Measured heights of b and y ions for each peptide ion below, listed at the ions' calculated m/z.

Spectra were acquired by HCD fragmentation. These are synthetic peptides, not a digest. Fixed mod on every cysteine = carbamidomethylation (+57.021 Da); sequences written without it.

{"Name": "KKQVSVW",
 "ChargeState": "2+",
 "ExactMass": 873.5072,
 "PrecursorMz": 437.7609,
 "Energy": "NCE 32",
 "productMz": [205.10,257.20,286.18,304.17,335.72,385.26,484.32,571.36,670.42,746.42],
 "relInt": [100,11,5,11,4,8,15,21,44,3],
 "annotation": ["y(1)","b(2)","b(5)(2+)","y(2)","b(6)(2+)","b(3)","b(4)","b(5)","b(6)","y(6)"]}

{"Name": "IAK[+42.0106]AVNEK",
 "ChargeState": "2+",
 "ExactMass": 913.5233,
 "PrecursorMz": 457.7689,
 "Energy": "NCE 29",
 "productMz": [147.11,185.13,276.16,355.23,365.71,390.20,401.23,426.27,489.27,560.30,730.41,768.43,801.45],
 "relInt": [18,33,7,26,36,29,28,5,28,79,89,1,100],
 "annotation": ["y(1)","b(2)","y(2)","b(3)","y(6)(2+)","y(3)","y(7)(2+)","b(4)","y(4)","y(5)","y(6)","b(7)","y(7)"]}

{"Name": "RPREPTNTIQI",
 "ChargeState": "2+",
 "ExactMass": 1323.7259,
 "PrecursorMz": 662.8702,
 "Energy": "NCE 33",
 "productMz": [132.10,254.16,260.16,410.26,426.23,476.75,533.29,539.30,584.82,597.32,786.44,1065.58,1071.58,1168.63],
 "relInt": [4,15,24,21,16,55,43,8,6,100,5,12,5,18],
 "annotation": ["y(1)","b(2)","y(2)","b(3)","b(7)(2+)","b(8)(2+)","b(9)(2+)","b(4)","y(10)(2+)","b(10)(2+)","y(7)","b(9)","y(9)","y(10)"]}

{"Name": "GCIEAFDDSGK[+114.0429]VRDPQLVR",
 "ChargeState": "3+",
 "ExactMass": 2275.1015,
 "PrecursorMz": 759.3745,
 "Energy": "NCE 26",
 "productMz": [175.12,218.06,331.14,460.19,531.22,612.38,641.37,678.29,684.89,742.40,799.92,832.87,873.45,908.97,973.49,1030.03],
 "relInt": [1,44,14,7,5,24,3,3,14,15,35,2,68,80,100,45],
 "annotation": ["y(1)","b(2)","b(3)","b(4)","b(5)","y(5)","y(10)(2+)","b(6)","y(11)(2+)","y(12)(2+)","y(13)(2+)","b(14)(2+)","y(14)(2+)","y(15)(2+)","y(16)(2+)","y(17)(2+)"]}

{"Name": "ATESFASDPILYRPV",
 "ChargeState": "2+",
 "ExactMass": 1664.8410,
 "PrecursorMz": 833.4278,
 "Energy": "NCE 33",
 "productMz": [173.09,302.13,389.17,1130.62,1277.69,1364.72,1493.76],
 "relInt": [54,12,33,100,38,33,12],
 "annotation": ["b(2)","b(3)","b(4)","y(10)","y(11)","y(12)","y(13)"]}

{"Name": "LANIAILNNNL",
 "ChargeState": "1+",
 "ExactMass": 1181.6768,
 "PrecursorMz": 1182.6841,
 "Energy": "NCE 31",
 "productMz": [185.13,246.14,299.17,360.19,412.26,474.23,483.29,587.31,596.38,709.46,823.50,937.55],
 "relInt": [15,4,65,6,59,8,100,5,60,11,8,14],
 "annotation": ["b(2)","y(2)","b(3)","y(3)","b(4)","y(4)","b(5)","y(5)","b(6)","b(7)","b(8)","b(9)"]}

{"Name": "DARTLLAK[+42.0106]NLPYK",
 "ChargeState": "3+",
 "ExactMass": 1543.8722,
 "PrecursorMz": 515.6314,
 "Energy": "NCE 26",
 "productMz": [147.11,279.16,310.18,317.68,335.70,343.17,371.22,402.73,407.23,438.25,444.22,456.27,494.79,513.29,520.31,557.30,569.83,634.36,670.39,679.91,715.43,741.43,804.46,875.50,911.53,988.58,1025.57,1138.66],
 "relInt": [13,5,12,1,13,1,3,19,91,29,8,14,13,19,23,100,27,71,76,8,1,35,60,86,11,8,19,5],
 "annotation": ["y(1)","b(5)(2+)","y(2)","y(5)(2+)","b(6)(2+)","b(3)","b(7)(2+)","y(6)(2+)","y(3)","y(7)(2+)","b(4)","b(8)(2+)","y(8)(2+)","b(9)(2+)","y(4)","b(5)","b(10)(2+)","y(5)","b(6)","y(11)(2+)","y(12)(2+)","b(7)","y(6)","y(7)","b(8)","y(8)","b(9)","b(10)"]}

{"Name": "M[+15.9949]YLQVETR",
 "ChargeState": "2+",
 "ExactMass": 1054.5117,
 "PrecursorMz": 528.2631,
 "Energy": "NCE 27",
 "productMz": [175.12,276.17,311.11,316.67,373.21,405.21,424.19,504.28,552.25,632.34,651.32,745.42,780.36,908.48],
 "relInt": [6,16,55,1,4,34,51,49,9,92,5,100,1,17],
 "annotation": ["y(1)","y(2)","b(2)","y(5)(2+)","y(6)(2+)","y(3)","b(3)","y(4)","b(4)","y(5)","b(5)","y(6)","b(6)","y(7)"]}